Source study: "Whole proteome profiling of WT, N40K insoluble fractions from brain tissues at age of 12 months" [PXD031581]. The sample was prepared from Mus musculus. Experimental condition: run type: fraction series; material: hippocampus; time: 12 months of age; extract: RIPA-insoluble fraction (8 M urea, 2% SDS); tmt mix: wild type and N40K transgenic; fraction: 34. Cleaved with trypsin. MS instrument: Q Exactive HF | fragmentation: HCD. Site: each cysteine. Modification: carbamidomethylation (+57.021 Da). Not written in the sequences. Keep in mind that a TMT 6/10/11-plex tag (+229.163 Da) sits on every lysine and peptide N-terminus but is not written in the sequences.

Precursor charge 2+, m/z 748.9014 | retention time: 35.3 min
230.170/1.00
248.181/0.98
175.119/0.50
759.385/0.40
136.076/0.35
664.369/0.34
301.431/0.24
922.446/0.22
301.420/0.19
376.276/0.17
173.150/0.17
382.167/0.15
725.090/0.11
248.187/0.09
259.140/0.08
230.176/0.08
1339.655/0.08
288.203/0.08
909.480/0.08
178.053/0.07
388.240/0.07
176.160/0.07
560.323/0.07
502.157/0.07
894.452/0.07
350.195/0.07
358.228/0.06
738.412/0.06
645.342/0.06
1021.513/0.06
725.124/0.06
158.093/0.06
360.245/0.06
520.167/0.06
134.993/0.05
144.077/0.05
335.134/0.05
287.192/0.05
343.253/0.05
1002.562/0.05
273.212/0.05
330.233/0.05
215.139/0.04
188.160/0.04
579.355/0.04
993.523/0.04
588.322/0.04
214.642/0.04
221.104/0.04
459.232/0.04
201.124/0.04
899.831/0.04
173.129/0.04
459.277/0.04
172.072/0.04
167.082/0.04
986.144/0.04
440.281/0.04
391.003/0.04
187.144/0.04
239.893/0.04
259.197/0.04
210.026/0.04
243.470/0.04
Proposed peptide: GTAEGNYVSLTR
Match confidence: 99%
Modifications: only the fixed ones | Elemental formula: C61[13C]4H106N17[15N]O22 | Calculated monoisotopic mass: 1495.7834 Da | Explained intensity: 45% | Taxon: Mus musculus | Measured neutral mass: 1495.788 Da | Order taken from the database: S9-T11
Assignments: 175.119 [y_1]; 738.412 [y_6]; 909.480 [y_8]; 287.192 [b_1]; 388.240 [b_2]; 459.277 [b_3]; 588.322 [b_4]; 645.342 [b_5]; 759.385 [b_6]; 922.446 [b_7]; 1021.513 [b_8]; 158.093 [y_1-17]; 259.140 [y_2-17]; 259.197 [a_1]; 360.245 [a_2]; 560.323 [a_4]; 894.452 [a_7]; 993.523 [a_8]; 335.134 [GNY internal]; 136.076 [immonium Y]; 230.170 [tag ion]